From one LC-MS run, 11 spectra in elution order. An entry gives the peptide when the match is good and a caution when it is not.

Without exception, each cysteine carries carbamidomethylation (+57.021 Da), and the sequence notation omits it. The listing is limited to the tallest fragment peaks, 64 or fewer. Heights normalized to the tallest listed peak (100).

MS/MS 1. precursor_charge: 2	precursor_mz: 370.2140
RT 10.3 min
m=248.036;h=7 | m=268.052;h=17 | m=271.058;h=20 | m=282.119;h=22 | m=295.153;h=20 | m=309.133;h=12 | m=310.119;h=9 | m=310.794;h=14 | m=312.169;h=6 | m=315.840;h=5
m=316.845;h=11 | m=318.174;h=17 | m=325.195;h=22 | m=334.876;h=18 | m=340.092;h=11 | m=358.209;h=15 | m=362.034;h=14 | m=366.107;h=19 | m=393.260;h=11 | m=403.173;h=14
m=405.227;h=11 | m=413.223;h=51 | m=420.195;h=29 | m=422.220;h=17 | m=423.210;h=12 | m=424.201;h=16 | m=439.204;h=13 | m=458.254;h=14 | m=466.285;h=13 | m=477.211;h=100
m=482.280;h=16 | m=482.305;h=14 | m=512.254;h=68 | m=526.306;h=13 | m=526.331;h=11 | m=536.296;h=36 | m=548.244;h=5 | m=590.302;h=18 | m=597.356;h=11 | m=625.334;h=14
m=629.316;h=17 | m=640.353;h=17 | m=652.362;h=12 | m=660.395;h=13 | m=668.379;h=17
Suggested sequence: AAALTHR
Confidence in the match: strong
Monoisotopic mass: 738.4137 Da | Mass error: -0.3 ppm | Explained intensity: 13%
Matched peaks: 413.223 [y3], 526.306 [y4], 597.356 [y5], 668.379 [y6], 295.153 [y2-NH3]

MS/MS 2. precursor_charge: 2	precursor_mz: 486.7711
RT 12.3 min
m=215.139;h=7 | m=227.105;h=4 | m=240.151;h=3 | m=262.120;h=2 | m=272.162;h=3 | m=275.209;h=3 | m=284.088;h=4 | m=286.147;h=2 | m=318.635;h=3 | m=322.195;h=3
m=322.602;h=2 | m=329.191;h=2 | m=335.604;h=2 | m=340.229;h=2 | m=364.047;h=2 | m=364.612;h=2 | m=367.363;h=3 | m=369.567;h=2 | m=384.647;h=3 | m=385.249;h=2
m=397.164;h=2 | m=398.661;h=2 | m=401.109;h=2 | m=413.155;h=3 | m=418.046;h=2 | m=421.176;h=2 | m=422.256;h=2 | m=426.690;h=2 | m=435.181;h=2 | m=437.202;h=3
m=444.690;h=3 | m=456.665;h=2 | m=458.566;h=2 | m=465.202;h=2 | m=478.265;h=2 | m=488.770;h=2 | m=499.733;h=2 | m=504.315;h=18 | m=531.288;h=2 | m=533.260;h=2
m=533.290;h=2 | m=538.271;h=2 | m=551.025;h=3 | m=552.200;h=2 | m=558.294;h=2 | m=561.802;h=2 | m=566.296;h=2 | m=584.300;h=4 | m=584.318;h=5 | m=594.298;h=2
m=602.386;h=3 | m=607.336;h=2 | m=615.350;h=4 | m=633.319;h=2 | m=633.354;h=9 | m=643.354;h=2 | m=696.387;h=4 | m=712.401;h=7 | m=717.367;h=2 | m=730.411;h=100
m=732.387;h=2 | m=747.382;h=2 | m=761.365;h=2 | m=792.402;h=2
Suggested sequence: ELPETQKK
Confidence in the match: very strong
Monoisotopic mass: 971.5288 Da | Mass error: -1.1 ppm | Explained intensity: 54%
Matched peaks: 275.209 [y2], 504.315 [y4], 633.354 [y5], 730.411 [y6], 615.350 [y5-H2O], 712.401 [y6-H2O], 215.139 [a2], 227.105 [int(PE)], 584.300 [int(PETQK)]

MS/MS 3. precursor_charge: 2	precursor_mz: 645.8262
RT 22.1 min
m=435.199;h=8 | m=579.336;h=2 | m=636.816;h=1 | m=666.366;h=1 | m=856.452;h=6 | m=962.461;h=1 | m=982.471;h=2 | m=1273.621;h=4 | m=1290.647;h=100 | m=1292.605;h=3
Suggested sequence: RYDPLTSEGPR
Confidence in the match: weak
Matched peaks: 856.452 [y8], 435.199 [b3], 962.461 [b8], 636.816 [prec-H2O++], 1290.647 [prec]

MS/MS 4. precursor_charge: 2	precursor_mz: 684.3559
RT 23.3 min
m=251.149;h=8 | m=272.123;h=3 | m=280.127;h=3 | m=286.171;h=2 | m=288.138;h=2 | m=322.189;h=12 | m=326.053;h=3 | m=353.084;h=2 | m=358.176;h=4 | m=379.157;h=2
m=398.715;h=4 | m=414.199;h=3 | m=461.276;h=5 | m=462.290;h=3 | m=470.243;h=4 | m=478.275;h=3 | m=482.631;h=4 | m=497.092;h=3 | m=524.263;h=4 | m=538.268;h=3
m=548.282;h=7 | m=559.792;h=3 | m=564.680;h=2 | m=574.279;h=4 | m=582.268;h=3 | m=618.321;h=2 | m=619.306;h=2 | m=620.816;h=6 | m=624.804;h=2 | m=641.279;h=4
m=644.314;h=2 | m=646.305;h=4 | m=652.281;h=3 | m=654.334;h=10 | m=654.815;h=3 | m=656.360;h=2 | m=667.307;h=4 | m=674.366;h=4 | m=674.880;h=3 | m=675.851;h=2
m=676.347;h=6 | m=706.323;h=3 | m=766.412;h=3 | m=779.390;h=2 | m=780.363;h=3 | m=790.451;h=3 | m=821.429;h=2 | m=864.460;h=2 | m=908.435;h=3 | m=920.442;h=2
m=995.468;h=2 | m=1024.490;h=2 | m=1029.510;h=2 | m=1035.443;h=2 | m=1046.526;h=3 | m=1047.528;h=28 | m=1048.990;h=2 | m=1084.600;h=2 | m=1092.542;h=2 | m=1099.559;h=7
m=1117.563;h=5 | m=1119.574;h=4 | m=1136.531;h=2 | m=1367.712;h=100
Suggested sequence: HLAPEFPDTGRK
Confidence in the match: strong
Monoisotopic mass: 1366.6993 Da | Mass error: -1.5 ppm | Explained intensity: 44%
Matched peaks: 461.276 [y4], 1046.526 [y9], 1117.563 [y10], 251.149 [b2], 322.189 [b3], 548.282 [b5], 1029.510 [y9-NH3], 1099.559 [y10-H2O], 675.851 [prec-NH3++], 1367.712 [prec]

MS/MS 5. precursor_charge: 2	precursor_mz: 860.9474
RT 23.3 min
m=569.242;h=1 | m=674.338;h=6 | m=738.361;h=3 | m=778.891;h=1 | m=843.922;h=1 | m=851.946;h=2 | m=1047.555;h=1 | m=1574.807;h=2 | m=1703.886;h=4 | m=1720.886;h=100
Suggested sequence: EAEHTIRPIPTDDVK
Confidence in the match: weak
Matched peaks: 674.338 [y6], 1047.555 [b9], 738.361 [b13++], 1574.807 [b14], 778.891 [b14-H2O++], 851.946 [prec-H2O++], 1720.886 [prec]

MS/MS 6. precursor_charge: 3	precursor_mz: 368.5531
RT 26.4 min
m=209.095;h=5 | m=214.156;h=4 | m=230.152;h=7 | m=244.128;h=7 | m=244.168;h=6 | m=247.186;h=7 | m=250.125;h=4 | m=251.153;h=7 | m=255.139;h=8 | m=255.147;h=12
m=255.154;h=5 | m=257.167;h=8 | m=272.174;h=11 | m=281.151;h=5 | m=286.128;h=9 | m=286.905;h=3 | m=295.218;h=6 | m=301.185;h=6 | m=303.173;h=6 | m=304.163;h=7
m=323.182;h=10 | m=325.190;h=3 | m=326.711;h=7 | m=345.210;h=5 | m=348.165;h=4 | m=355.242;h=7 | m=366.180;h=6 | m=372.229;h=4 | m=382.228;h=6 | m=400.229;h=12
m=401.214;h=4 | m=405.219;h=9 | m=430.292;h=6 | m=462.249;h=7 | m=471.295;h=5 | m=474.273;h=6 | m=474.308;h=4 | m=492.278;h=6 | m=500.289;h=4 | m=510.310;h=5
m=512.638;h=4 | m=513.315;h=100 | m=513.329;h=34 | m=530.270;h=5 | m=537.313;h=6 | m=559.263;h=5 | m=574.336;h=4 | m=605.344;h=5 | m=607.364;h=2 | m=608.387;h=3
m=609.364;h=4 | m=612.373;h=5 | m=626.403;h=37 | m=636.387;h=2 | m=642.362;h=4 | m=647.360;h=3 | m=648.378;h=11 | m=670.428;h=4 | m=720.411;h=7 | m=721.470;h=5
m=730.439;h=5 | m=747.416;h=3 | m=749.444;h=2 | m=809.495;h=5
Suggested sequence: IDKVGVFTPK
Confidence in the match: strong
Monoisotopic mass: 1102.6386 Da | Mass error: -1.1 ppm | Explained intensity: 8%
Matched peaks: 244.168 [y2], 345.210 [y3], 492.278 [y4], 648.378 [y6], 612.373 [b6], 474.273 [y4-H2O]

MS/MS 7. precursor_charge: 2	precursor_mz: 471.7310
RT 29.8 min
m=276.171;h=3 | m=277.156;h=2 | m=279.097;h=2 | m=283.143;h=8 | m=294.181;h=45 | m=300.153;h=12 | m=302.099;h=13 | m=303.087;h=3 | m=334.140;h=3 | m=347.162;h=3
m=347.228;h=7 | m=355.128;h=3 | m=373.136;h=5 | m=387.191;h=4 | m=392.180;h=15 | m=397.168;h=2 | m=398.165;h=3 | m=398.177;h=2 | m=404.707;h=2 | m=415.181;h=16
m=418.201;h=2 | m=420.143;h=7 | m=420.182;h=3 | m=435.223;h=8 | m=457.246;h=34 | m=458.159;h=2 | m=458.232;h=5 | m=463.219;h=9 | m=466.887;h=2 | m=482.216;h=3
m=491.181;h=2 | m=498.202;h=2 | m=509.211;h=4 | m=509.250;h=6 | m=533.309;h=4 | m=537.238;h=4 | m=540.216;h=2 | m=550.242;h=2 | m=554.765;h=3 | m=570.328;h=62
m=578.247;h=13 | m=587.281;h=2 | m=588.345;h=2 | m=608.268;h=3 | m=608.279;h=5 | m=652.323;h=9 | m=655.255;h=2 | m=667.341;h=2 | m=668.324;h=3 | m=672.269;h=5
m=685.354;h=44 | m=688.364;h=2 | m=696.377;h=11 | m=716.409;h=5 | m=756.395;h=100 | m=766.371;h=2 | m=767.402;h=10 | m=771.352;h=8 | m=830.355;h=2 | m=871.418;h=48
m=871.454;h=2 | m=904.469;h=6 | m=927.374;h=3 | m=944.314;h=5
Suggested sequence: ADADLYFK
Confidence in the match: very strong
Monoisotopic mass: 941.4494 Da | Mass error: -2.1 ppm | Explained intensity: 68%
Matched peaks: 294.181 [y2], 457.246 [y3], 570.328 [y4], 685.354 [y5], 756.395 [y6], 871.418 [y7], 373.136 [b4], 276.171 [y2-H2O], 277.156 [y2-NH3], 667.341 [y5-H2O], 668.324 [y5-NH3], 355.128 [b4-H2O], 463.219 [prec-NH3++], 300.153 [int(ADL)], 302.099 [int(DAD)], 392.180 [int(DLY)], 415.181 [int(DADL)]

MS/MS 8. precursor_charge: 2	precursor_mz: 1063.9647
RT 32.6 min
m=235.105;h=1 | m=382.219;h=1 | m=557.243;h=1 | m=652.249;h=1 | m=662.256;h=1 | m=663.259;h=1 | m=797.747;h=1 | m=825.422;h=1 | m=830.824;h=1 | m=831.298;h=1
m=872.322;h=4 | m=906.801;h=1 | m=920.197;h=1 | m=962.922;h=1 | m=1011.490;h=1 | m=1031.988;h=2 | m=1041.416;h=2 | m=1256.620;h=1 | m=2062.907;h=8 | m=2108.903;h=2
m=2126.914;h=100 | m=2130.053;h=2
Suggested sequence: FGHNEGDDPTMTSPLM[+15.9949]YAK
Confidence in the match: weak
Matched peaks: 825.422 [y7], 872.322 [b8], 2126.914 [prec]

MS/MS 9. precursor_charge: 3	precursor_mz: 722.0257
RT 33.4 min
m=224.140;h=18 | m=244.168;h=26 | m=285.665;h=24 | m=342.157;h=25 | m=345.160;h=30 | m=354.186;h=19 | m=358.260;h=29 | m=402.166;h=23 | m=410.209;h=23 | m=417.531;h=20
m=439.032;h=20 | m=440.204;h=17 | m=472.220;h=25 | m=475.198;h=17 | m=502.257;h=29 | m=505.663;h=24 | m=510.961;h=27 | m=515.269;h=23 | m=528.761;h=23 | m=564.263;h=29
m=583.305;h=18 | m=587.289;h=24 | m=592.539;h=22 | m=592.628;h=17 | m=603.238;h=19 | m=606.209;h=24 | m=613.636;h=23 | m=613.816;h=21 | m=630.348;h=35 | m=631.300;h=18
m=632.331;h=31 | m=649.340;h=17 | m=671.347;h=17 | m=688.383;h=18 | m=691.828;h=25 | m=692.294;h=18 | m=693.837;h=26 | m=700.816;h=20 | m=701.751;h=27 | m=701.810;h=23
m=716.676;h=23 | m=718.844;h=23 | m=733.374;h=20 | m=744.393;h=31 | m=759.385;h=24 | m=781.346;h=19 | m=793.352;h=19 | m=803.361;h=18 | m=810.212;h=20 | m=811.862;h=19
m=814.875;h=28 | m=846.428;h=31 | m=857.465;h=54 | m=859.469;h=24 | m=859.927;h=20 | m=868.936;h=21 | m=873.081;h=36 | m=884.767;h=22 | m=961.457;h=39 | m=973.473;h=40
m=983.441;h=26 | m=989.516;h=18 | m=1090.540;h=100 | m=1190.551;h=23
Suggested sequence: AIAKEYEVADIDSETGDPIK
Confidence in the match: strong
Monoisotopic mass: 2163.0583 Da | Mass error: -1.4 ppm | Explained intensity: 17%
Matched peaks: 630.348 [y6], 759.385 [y7], 846.428 [y8], 961.457 [y9], 1090.540 [b10], 472.220 [y9-H2O++], 528.761 [y10-H2O++]

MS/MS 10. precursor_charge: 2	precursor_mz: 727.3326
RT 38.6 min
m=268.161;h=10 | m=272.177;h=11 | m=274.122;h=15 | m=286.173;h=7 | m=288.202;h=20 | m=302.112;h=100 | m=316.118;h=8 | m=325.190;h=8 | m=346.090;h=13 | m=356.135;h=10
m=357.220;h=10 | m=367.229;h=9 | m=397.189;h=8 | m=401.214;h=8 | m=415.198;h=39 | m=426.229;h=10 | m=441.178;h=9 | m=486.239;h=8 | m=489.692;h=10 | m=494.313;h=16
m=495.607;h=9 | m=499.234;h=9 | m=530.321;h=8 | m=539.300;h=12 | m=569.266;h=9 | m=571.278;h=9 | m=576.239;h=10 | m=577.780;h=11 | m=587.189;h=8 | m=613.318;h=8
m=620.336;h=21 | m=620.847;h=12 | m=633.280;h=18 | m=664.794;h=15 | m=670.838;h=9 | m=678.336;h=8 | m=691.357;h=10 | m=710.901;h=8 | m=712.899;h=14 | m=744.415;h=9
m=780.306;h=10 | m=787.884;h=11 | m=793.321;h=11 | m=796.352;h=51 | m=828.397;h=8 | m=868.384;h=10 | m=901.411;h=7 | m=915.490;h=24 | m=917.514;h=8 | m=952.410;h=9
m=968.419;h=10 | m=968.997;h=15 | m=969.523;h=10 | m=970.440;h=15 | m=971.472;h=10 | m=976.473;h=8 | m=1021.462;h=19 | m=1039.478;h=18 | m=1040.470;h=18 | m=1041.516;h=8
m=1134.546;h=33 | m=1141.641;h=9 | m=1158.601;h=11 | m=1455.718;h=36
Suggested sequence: DWIATAYDDDLR
Confidence in the match: very strong
Monoisotopic mass: 1452.6521 Da | Mass error: -1.0 ppm | Explained intensity: 40%
Matched peaks: 288.202 [y2], 633.280 [y5], 796.352 [y6], 968.419 [y8], 1039.478 [y9], 302.112 [b2], 415.198 [b3], 486.239 [b4], 1021.462 [y9-H2O], 1134.546 [y10-H2O], 397.189 [b3-H2O], 569.266 [b5-H2O], 274.122 [a2], 286.173 [int(IAT)], 346.090 [int(DDD)]

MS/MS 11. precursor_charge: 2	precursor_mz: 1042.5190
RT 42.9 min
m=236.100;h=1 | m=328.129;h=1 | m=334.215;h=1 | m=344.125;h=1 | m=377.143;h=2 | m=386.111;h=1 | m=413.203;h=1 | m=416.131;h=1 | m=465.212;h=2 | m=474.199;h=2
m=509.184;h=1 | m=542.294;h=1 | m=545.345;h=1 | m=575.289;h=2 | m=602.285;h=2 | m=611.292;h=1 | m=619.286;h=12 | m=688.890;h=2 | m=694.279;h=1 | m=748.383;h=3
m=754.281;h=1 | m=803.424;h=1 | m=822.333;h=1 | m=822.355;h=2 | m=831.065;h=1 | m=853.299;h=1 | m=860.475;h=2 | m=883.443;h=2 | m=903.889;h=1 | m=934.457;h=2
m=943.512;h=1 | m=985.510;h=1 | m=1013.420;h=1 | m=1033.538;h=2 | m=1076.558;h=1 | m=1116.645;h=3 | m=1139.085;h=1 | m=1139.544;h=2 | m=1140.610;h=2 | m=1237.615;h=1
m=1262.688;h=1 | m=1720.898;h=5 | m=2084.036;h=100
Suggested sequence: DFTGACGLFGVVLKPCSQK
Confidence in the match: weak
Matched peaks: 619.286 [y5], 860.475 [y7], 1262.688 [y11], 1720.898 [y16], 822.355 [b8], 474.199 [b5-H2O], 1033.538 [prec-H2O++], 2084.036 [prec]

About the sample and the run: Sample from Caulobacter vibrioides NA1000. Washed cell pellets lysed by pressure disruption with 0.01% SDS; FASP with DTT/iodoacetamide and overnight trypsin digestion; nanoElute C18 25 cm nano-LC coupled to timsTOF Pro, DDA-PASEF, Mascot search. Sample conditions: strain: NA1000; material: whole cells. The proteins underwent trypsin digestion. The mass spectrometer was timsTOF Pro.